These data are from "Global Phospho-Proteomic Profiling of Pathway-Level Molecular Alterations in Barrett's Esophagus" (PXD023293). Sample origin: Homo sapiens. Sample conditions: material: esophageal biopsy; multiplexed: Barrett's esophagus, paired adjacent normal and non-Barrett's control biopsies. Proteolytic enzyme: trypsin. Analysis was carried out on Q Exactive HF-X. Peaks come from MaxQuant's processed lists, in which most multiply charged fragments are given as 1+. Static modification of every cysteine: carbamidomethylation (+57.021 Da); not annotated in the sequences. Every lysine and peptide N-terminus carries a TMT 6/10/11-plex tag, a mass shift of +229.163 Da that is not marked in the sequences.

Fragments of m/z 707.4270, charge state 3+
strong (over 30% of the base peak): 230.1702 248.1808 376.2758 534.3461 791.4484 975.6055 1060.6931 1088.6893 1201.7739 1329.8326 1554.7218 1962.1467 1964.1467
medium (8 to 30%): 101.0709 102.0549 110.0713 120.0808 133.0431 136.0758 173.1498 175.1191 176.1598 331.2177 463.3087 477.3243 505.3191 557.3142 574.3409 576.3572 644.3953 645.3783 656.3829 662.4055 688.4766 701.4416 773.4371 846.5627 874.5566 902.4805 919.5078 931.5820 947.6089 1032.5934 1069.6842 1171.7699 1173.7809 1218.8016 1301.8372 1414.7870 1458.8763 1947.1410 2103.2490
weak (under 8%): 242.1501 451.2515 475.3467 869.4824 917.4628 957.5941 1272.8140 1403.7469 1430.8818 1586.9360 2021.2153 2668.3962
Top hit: TKWTLLQEQGTK
Confidence: almost certain
Lower-ranked matches: n/a
PTMs: only the fixed ones; Molecular formula: C88[13C]12H165N20[15N]3O26; Theoretical neutral mass: 2119.2610 Da; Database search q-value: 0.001; Order not shown by the fragments: none
Peaks accounted for: 101.0709 [imm. Q]; 102.0549 [imm. E]; 230.1702 [intact tag]; 242.1501 [LQ internal]; 331.2177 [b1]; 376.2758 [y1]; 451.2515 [y6-H2O^2+]; 477.3243 [y2]; 534.3461 [y3]; 644.3953 [y4-H2O]; 645.3783 [y4-NH3]; 662.4055 [y4]; 688.4766 [b2]; 773.4371 [y5-H2O]; 791.4484 [y5]; 846.5627 [a3]; 874.5566 [b3]; 902.4805 [y6-NH3]; 919.5078 [y6]; 947.6089 [a4]; 957.5941 [b4-H2O]; 975.6055 [b4]; 1032.5934 [y7]; 1060.6931 [a5]; 1088.6893 [b5]; 1173.7809 [a6]; 1201.7739 [b6]; 1301.8372 [a7]; 1329.8326 [b7]; 1414.7870 [y10-H2O]; 1430.8818 [a8]; 1458.8763 [b8]; 1586.9360 [b9]